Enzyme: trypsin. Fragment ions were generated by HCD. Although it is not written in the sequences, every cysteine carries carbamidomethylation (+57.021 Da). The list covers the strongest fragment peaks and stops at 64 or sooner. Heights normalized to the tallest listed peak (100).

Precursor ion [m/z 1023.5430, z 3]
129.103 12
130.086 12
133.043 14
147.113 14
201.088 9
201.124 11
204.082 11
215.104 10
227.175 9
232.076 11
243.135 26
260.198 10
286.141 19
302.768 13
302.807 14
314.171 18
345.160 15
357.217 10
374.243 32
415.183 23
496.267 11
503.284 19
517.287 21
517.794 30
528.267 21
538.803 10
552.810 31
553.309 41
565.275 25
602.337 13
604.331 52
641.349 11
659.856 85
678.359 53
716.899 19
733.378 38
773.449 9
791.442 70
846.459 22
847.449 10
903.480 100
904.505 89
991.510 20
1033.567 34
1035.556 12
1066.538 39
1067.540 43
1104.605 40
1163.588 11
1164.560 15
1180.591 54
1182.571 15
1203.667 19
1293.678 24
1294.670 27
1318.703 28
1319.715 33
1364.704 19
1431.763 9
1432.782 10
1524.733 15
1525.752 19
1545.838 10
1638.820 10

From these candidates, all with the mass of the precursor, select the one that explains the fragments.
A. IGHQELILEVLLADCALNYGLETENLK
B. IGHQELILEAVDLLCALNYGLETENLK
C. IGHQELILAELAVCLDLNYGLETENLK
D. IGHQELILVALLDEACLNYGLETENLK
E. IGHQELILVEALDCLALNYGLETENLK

Option B: IGHQELILEAVDLLCALNYGLETENLK. For the b and y ions, the match counts are 18 for A, 25 for B, 16 for C, 15 for D and 18 for E.

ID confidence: 99%
Ions assigned: 129.103 [y1-H2O], 130.086 [y1-NH3], 133.043 [C(cam) immonium], 147.113 [y1], 201.088 [int. EA], 204.082 [int. CA-CO], 215.104 [int. VD], 227.175 [int. LI], 232.076 [int. CA], 243.135 [int. EL], 260.198 [y2], 286.141 [int. AVD], 314.171 [int. LEA], 345.160 [int. LCA], 357.217 [y3-NH3], 374.243 [y3], 415.183 [int. EAVD], 503.284 [y4], 517.287 [b9^2+], 552.810 [b10^2+], 553.309 [b10^2+ 13C], 565.275 [b5], 602.337 [b11^2+], 604.331 [y5], 659.856 [b12^2+], 678.359 [b6], 733.378 [y6], 791.442 [b7], 846.459 [y7], 903.480 [y8], 1033.567 [b9], 1066.538 [y9], 1067.540 [y9 13C], 1104.605 [b10], 1180.591 [y10], 1203.667 [b11], 1293.678 [y11], 1294.670 [y11 13C], 1318.703 [b12], 1319.715 [b12 13C], 1364.704 [y12], 1431.763 [b13], 1524.733 [y13]